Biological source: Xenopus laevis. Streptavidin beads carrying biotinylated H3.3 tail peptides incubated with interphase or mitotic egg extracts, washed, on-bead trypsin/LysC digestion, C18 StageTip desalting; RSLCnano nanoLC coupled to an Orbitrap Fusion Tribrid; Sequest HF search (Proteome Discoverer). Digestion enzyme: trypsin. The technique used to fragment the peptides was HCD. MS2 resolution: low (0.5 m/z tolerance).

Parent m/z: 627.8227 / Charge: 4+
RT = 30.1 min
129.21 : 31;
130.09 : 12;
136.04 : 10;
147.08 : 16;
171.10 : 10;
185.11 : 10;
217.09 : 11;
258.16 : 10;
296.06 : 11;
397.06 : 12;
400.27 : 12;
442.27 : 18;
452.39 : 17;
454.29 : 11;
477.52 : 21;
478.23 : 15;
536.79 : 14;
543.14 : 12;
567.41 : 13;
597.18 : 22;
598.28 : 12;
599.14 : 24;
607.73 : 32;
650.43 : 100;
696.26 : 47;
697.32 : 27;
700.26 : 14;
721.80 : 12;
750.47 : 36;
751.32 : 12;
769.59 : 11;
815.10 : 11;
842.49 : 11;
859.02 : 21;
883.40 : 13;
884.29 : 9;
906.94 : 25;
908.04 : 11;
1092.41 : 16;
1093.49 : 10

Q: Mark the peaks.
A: 258.16 (y4++) | 883.40 (y8+) | 442.27 (y8++) | 650.43 (y12++) | 700.26 (y13++) | 750.47 (y14++) | 815.10 (y15++) | 906.94 (y17++) | 597.18 (b5+) | 696.26 (b6+) | 397.06 (b7++) | 1092.41 (b10-H2O+) | 478.23 (b4-H2O+ or y9++) | 697.32 (b6+ isotope) | 884.29 (y8+ isotope)

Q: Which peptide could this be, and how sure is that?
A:
  IRPETVPSETVSEEAPAAESPRR | 99%

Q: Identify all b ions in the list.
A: b5, b6 and b7.